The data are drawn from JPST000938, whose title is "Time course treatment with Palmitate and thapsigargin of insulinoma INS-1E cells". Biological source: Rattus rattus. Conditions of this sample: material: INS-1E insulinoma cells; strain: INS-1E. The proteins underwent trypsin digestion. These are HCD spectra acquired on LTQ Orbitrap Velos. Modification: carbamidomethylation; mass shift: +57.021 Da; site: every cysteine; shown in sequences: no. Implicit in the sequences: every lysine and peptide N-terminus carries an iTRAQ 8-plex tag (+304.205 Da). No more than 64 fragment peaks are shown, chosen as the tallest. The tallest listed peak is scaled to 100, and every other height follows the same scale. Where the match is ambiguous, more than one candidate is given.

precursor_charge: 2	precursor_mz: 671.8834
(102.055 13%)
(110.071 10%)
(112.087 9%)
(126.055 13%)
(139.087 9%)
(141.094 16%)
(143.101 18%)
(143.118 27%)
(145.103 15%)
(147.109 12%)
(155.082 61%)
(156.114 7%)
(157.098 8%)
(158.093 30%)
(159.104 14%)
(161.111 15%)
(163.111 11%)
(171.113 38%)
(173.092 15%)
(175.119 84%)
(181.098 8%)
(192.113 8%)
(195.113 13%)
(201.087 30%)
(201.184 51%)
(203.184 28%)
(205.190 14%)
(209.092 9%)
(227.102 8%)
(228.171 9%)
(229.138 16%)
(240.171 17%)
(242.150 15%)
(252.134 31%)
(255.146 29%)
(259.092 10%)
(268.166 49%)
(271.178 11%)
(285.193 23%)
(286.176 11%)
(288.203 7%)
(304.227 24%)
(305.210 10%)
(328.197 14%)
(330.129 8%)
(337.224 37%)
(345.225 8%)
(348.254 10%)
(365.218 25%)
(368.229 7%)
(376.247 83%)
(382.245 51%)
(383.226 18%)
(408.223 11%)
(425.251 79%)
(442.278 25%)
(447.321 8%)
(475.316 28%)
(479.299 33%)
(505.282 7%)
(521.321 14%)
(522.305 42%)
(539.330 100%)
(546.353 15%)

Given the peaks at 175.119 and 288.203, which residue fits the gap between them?
Measured gap 113.084 versus residue mass 113.084: a match to leucine or isoleucine (L/I).

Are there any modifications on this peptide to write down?
No, none.

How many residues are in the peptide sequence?
It contains 10 residues.

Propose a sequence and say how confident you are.
AVAEEPPGLR - confident, 99%

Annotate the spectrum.
102.055 = immonium E, 112.087 = immonium R-17, 158.093 = y1-17, 175.119 = y1, 252.134 = int. PPG, 268.166 = int. PGL, 271.178 = y2-17, 288.203 = y2, 305.210 = whole tag, 328.197 = y3-17, 330.129 = int. AEE, 345.225 = y3, 348.254 = a1, 365.218 = int. PPGL, 376.247 = b1, 425.251 = y4-17, 442.278 = y4, 447.321 = a2, 475.316 = b2, 522.305 = y5-17, 539.330 = y5, 546.353 = b3